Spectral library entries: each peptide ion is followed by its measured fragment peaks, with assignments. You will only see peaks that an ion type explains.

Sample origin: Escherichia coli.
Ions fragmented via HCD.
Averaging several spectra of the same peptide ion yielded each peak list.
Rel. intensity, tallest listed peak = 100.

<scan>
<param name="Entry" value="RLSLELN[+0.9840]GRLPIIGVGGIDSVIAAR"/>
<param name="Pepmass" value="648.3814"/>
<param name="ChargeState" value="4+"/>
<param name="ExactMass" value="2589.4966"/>
<mz_values>767.460 731.404 874.016 682.407 430.277 958.532 616.378 738.950 816.994 845.503 827.463 901.510 317.193 529.347 1022.583 577.339 599.352 988.071 844.490 246.156 713.393 1031.588 930.558 1114.621 228.134 940.525 520.796 625.864 1081.118 712.437</mz_values>
<intensity_values>100 78 72 51 46 39 35 23 23 21 20 17 17 15 12 10 9 9 8 8 6 6 5 5 5 5 4 4 3 3</intensity_values>
<annotation>"b14++" "y7" "b17++" "b12++" "y4" "y10" "y6" "b13++" "b15++" "b16++" "b7" "y9" "y3" "y5" "b9-H2O" "b10++" "b5" "b19++" "y8" "y2" "y7-H2O" "b20++" "b18++" "y12" "internal GGI" "y10-H2O" "b9++" "b11++" "b21++" "b6"</annotation>
</scan>
Confidence in the match: 0.99

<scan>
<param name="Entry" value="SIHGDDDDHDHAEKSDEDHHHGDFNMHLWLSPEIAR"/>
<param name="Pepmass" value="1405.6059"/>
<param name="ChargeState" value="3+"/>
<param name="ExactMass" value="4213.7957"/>
<mz_values>110.071 175.119 971.531 672.367 338.182 320.171 585.335 855.310 785.450 1084.615 275.125 1107.397 310.114 425.141 359.240 961.968 1785.867 625.256 1613.821 195.088 1221.675 740.284 510.230 173.128 227.102 185.128 1922.913 158.092 314.134 1244.449 246.156 568.308 992.364 112.087 1352.707 247.130 1546.191 340.186 167.092</mz_values>
<intensity_values>100 32 30 29 25 23 21 20 19 18 18 18 16 14 14 12 11 10 10 10 10 9 8 8 7 6 6 5 5 5 5 4 4 4 4 3 3 3 3</intensity_values>
<annotation>"imm. H" "y1" "y8" "y6" "b3" "b3-H2O" "y5" "b8" "y7" "y9" "internal HH" "b10" "internal HGD" "internal HGDD" "y3" "y16++" "y15" "b6" "y13" "internal HG" "y10" "b7" "b5" "a2" "internal PE" "internal IA" "y16" "y1-NH3" "internal SPE" "b11" "y2" "y5-NH3" "b9" "imm. R-NH3" "y11" "internal HH-CO" "y26-NH3++" "internal PEI" "internal HG-CO"</annotation>
</scan>
Confidence in the match: 0.99

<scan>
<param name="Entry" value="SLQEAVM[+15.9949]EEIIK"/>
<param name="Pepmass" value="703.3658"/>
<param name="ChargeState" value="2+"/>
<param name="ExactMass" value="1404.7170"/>
<mz_values>173.128 101.071 201.123 147.113 129.102 130.086 406.128 260.197 778.399 714.400 102.055 884.510 1013.556 631.364 813.473 329.183 329.146 373.281 505.193 183.113 502.327 948.518 519.211 458.225 877.466 1077.558 512.234 372.177 318.148</mz_values>
<intensity_values>100 40 31 31 26 17 16 14 12 11 11 11 9 8 8 8 7 7 7 7 7 7 6 6 5 5 5 5 5</intensity_values>
<annotation>"a2" "imm. Q" "b2" "y1" "y1-H2O" "y1-NH3" "internal M[+15.9949]EE" "y2" "y6" "y6-CH4SO" "imm. E" "y8-CH4SO" "y9-CH4SO" "y5" "y7-CH4SO" "b3" "internal QEA" "y3" "internal VM[+15.9949]EE" "b2-H2O" "y4" "y8" "internal M[+15.9949]EEI" "b4" "y7" "y9" "b5-NH3" "internal EEI" "internal AVM[+15.9949]"</annotation>
</scan>
Confidence in the match: 0.99

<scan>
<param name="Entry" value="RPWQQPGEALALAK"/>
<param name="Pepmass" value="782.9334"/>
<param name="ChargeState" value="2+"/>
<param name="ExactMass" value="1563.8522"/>
<mz_values>147.113 218.150 1050.514 129.102 696.358 1206.641 1234.636 979.476 490.241 130.087 525.760 355.162 284.124 1163.594 331.233 1135.607 1022.514 201.124 402.270 254.164 568.300 102.055 159.092 200.139 101.071 112.087 425.720</mz_values>
<intensity_values>100 93 87 77 72 59 59 57 57 51 45 33 32 26 26 24 21 20 19 18 17 17 16 15 15 12 12</intensity_values>
<annotation>"y1" "y2" "b9" "y1-H2O" "b5" "a11" "b11" "b8" "b8++" "y1-NH3" "b9++" "internal PGEA" "internal PGE" "b10" "y3" "a10" "a9" "y2-NH3" "y4" "b2" "b4" "imm. E" "imm. W" "y2-H2O" "imm. Q" "imm. R-NH3" "b7++"</annotation>
</scan>
Confidence in the match: 0.99

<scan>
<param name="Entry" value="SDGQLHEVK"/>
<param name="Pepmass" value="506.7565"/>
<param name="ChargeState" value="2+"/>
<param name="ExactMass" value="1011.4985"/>
<mz_values>147.113 129.102 203.066 512.281 810.448 625.367 246.181 130.086 175.072 405.728 110.072 380.193 260.087 767.330 357.217 463.243 375.225</mz_values>
<intensity_values>100 83 68 67 55 54 50 43 40 40 39 31 29 26 22 21 13</intensity_values>
<annotation>"y1" "y1-H2O" "b2" "y4" "y7" "y5" "y2" "y1-NH3" "a2" "y7++" "imm. H" "internal LHE" "b3" "b7" "y3-H2O" "y8++" "y3"</annotation>
</scan>
Confidence in the match: 0.99